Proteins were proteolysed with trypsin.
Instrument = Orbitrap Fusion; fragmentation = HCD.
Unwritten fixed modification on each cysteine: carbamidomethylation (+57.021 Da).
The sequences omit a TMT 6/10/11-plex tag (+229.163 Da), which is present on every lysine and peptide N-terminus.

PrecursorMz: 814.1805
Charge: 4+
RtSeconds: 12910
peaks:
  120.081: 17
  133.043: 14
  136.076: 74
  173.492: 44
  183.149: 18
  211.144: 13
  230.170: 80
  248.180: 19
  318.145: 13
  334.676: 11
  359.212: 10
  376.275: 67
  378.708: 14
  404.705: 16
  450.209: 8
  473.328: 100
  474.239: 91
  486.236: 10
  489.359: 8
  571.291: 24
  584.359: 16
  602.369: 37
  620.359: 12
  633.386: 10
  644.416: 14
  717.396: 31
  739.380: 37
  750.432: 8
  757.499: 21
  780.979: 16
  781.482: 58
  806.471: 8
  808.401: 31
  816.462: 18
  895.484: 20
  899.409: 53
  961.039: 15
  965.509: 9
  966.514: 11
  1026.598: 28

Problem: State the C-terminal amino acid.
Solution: K = lysine.

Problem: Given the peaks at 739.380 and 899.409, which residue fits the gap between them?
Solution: Spacing 160.029 -> cysteine (C) with carbamidomethylation, residue mass 160.031.

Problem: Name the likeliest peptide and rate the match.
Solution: EDPPACYATVFDKFQPLVDEPK
Est. probability: 0.99

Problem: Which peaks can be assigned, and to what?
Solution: 120.081 F immonium, 133.043 C(cam) immonium, 136.076 Y immonium, 183.149 int(PL-CO), 211.144 int(PL), 230.170 whole tag, 359.212 b1, 376.275 y1, 473.328 y2, 474.239 b2, 571.291 b3, 584.359 y3-H2O, 602.369 y3, 620.359 int(FDK), 633.386 int(KFQ), 717.396 y4, 739.380 b5, 816.462 y5, 899.409 b6, 961.039 y12++, 1026.598 y7

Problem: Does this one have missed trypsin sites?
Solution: Yes, 1: after K13.

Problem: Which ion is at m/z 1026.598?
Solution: The peak at m/z 1026.598 is y7: the last 7 residues (PLVDEPK), charge 1+.

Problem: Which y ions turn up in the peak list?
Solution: y1, y2, y3, y4, y5, y7 and y12.